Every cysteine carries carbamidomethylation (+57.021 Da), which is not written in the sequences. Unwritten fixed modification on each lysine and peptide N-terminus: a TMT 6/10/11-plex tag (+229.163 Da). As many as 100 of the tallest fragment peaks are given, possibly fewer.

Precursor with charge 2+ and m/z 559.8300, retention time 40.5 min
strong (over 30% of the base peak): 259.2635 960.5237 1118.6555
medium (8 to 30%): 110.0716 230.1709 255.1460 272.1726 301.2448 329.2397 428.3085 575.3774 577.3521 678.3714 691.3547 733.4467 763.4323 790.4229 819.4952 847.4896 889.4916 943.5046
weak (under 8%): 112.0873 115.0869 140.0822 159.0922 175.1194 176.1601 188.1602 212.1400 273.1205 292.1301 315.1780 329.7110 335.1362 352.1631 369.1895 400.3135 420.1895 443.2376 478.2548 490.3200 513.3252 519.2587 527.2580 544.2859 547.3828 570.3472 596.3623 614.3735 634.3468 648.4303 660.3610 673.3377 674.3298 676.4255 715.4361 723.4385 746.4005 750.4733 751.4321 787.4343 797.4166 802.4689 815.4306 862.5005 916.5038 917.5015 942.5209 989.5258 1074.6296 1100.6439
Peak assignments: 1118.6555 [precursor], 230.1709 [intact tag], 790.4229 [y7], 255.1460 [y2-NH3], 329.2397 [b1], 847.4896 [b6], 428.3085 [b2], 733.4467 [b5], 691.3547 [y6], 301.2448 [a1], 575.3774 [b3], 272.1726 [y2], 819.4952 [a6], 676.4255 [b4], 369.1895 [y3-NH3], 175.1194 [y1], 544.2859 [y5], 443.2376 [y4], 400.3135 [a2], 547.3828 [a3], 715.4361 [b5-H2O], 112.0873 [imm(R-NH3)], 648.4303 [a4], 420.1895 [int(FTGN)], 674.3298 [y6-NH3], 273.1205 [int(TGN)], 527.2580 [y5-NH3], 673.3377 [y6-H2O]
Assignment: VVFTGNPR
Match confidence: 99%
Close rivals: n/a
Modified residues: only the fixed ones
Calculated mass: 1117.6447 Da
Explained intensity: 54%
Protein: UDP-N-acetylglucosamine--N-acetylmuramyl-(pentapeptide) pyrophosphoryl-undecaprenol N-acetylglucosamine transferase (murG, P37585)
Residues: 157-164
Stretches of unproven order: none
Apparently also in the isolation window: M[+15.9949]TVTHVWSGGK (3+), giving 478.2548 [b2], 490.3200 [y3], 577.3521 [y4], 678.3714 [b4], 763.4323 [y5], 815.4306 [b5], 862.5005 [y6]

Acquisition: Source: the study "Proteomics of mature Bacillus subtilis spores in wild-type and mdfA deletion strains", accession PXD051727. The sample derives from Bacillus subtilis PY79. Experimental condition: strain: PY79; material: mature spores; extract: high pH reversed-phase peptide fraction; fraction: 7. Digest: trypsin. Instrument of acquisition: Orbitrap Fusion.